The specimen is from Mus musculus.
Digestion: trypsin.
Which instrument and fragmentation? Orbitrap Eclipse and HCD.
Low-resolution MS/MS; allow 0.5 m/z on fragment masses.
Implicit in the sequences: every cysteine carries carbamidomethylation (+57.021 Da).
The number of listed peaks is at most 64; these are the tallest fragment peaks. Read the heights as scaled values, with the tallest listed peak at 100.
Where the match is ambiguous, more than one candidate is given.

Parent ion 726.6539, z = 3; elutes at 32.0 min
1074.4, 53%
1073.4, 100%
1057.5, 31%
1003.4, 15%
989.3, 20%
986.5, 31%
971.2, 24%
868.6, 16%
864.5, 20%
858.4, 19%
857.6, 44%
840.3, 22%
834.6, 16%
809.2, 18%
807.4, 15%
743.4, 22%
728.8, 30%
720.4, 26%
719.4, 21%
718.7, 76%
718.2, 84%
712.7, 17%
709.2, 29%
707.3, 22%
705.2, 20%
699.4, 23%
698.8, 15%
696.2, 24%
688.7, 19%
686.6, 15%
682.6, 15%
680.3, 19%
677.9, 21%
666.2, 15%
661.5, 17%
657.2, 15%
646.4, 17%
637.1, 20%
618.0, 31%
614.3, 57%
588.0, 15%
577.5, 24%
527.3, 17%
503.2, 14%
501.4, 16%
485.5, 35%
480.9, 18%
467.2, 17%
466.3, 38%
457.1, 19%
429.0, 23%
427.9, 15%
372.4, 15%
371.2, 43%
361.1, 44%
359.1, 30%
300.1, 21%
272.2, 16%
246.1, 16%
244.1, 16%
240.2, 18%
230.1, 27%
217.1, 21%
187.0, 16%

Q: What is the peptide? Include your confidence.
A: EQSSEASETGVSENEENPVR
ID confidence: near certain

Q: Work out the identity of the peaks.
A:
230.1: a2
371.2: y3
372.4: y3 isotope
485.5: y4
614.3: y5
661.5: b13 2+
718.2: b14 2+
743.4: y6
857.6: y7
858.4: y7 isotope
986.5: y8
1073.4: y9
1074.4: y9 isotope